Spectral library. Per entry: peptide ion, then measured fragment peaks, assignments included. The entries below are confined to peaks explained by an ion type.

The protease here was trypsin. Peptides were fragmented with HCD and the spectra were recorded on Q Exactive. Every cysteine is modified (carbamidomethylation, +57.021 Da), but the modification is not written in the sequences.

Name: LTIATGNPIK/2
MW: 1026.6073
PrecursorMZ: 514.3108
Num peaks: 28
74.061 4 imm. T
84.081 2 imm. K-NH3
86.097 100 imm. L/I
129.102 4 y1-H2O
130.086 2 y1-NH3
145.097 2 int(AT-CO)
147.113 6 y1
155.081 2 int(AT-H2O)
157.133 7 int(IA-CO)
159.076 2 int(TG)
173.092 3 int(AT)
185.128 6 int(IA)
187.144 35 a2
197.128 12 b2-H2O
215.139 29 b2
269.125 2 int(GNP)
286.175 4 int(TIA)
310.212 12 b3-H2O
357.250 15 y3
398.240 5 y8-H2O++
471.292 2 y4
505.303 2 precursor-H2O++
528.314 10 y5
629.361 26 y6
682.393 4 y7-H2O
700.397 42 y7
813.481 32 y8
914.533 5 y9
Conf.: confident

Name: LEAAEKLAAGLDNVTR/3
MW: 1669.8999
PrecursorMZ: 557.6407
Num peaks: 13
175.119 44 y1
215.139 100 a2
243.133 56 b2
276.167 29 y2
375.235 17 y3
489.273 27 y4
604.305 36 y5
714.895 47 y14++
774.411 39 y7
779.418 23 y15++
845.446 32 y8
916.483 44 y9
1029.568 31 y10
Conf.: confident

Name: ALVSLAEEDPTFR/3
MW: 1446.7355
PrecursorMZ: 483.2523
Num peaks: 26
102.055 23 imm. E
120.081 48 imm. F
157.133 43 a2
173.092 6 int(AE-CO)
173.128 16 int(SL-CO)
175.119 16 y1
185.128 32 b2
187.107 9 int(VS)
201.087 11 int(AE)
201.123 11 int(SL)
254.149 6 int(SLA-H2O)
260.647 37 y4++
272.159 7 int(SLA)
322.187 8 y2
353.218 7 b4-H2O
371.228 7 b4
423.234 19 y3
466.302 6 b5-H2O
502.277 8 y4-H2O
503.264 5 y4-NH3
520.287 100 y4
635.314 16 y5
764.354 14 y6
875.386 4 y7-H2O
893.397 10 y7
964.432 10 y8
Conf.: confident

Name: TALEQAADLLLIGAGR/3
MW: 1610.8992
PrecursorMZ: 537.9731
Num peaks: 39
145.097 7 a2
158.092 3 y1-NH3
173.092 8 b2
175.119 6 y1
199.180 11 int(LL-CO)
215.114 4 y2-NH3
227.175 6 int(LL)
232.140 3 y2
237.145 4 y5++
240.097 2 int(EQ-H2O)
243.133 2 int(LE)
258.108 3 int(EQ)
286.176 3 b3
293.686 3 y6++
303.177 10 y3
343.172 4 y4-NH3
360.198 100 y4
371.192 4 int(LEQ)
386.165 3 int(QAAD)
415.217 3 b4
442.228 2 int(ALEQ)
456.260 2 y5-NH3
473.282 80 y5
543.274 5 b5
586.366 58 y6
596.302 3 b6-H2O
614.312 7 b6
667.337 2 b7-H2O
685.356 4 b7
699.448 13 y7
782.367 5 b8-H2O
800.376 27 b8
812.540 2 y8
885.471 2 a9
895.451 8 b9-H2O
913.460 23 b9
927.562 3 y9
1008.532 4 b10-H2O
1026.545 10 b10
Conf.: confident